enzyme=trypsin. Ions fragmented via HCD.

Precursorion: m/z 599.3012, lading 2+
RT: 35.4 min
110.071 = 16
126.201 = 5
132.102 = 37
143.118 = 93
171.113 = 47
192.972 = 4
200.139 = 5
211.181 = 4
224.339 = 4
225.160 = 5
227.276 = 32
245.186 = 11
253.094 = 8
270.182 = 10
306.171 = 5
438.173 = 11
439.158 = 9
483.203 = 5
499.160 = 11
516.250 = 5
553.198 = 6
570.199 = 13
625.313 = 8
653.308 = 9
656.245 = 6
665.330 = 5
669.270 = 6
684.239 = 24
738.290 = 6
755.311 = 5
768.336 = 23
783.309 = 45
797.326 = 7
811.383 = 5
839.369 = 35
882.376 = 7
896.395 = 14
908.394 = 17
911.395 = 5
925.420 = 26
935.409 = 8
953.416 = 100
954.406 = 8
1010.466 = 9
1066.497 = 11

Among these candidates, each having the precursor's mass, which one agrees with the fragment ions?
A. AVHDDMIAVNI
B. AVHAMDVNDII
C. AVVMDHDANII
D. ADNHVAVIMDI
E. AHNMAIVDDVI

Option C: AVVMDHDANII.

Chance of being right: 99%
Peak identities:
| m/z | ion |
|---|---|
| 110.071 | immonium H |
| 132.102 | y1 |
| 143.118 | a2 |
| 171.113 | b2 |
| 245.186 | y2 |
| 253.094 | int. DH |
| 270.182 | b3 |
| 438.173 | int. HDAN |
| 439.158 | int. DHDA |
| 483.203 | int. VMDH |
| 499.160 | int. MDHD |
| 516.250 | b5 |
| 625.313 | a6 |
| 653.308 | b6 |
| 665.330 | y6-NH3 |
| 768.336 | b7 |
| 811.383 | a8 |
| 839.369 | b8 |
| 911.395 | y8-NH3 |
| 925.420 | a9 |
| 935.409 | b9-H2O |
| 953.416 | b9 |
| 1010.466 | y9-NH3 |
| 1066.497 | b10 |